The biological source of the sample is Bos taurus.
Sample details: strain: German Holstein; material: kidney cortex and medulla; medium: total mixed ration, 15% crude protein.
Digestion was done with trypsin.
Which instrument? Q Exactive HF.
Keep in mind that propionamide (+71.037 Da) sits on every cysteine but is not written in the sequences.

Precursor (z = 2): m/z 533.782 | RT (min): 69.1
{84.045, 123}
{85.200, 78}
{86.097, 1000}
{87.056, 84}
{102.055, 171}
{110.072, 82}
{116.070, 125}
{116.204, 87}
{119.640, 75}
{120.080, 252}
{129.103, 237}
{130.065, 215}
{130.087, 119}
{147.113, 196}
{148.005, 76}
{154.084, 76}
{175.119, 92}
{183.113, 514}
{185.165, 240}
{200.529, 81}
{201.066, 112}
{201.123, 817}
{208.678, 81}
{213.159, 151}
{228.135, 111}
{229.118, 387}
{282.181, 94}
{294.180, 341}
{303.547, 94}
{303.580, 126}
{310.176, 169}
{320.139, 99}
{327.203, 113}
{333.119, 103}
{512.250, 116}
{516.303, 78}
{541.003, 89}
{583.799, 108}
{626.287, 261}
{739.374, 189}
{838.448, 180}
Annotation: 147.11 [y(1) +K] | 294.18 [y(2) +F] | 512.25 [y(3) +W(diox)] | 626.29 [y(4) +N] | 739.37 [y(5) +L] | 838.45 [y(6) +V] | 229.12 [b(2) +EV] | 129.10 [y(1)-H2O] | 130.09 [y(1)-NH3] | 310.18 [b(3)-H2O] | 102.06 [a(1)] | 201.12 [a(2)] | 185.17 [internal VL-CO] | 213.16 [internal VL] | 228.14 [internal LN] | 327.20 [internal VLN] | 333.12 [internal NW(diox)] | 84.05 [immonium E-H2O] | 86.10 [immonium L/I] | 87.06 [immonium N] | 120.08 [immonium F]
Putative peptide: EVVLNW(diox)FK
Est. probability: 0.90
Calculated monoisotopic mass: 1065.5495 Da
Backbone bonds with an ion: 6 of 7
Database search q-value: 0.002
From protein: Aminopeptidase N (ANPEP, P79098)
Organism: Bos taurus
Measured neutral mass: 1065.549 Da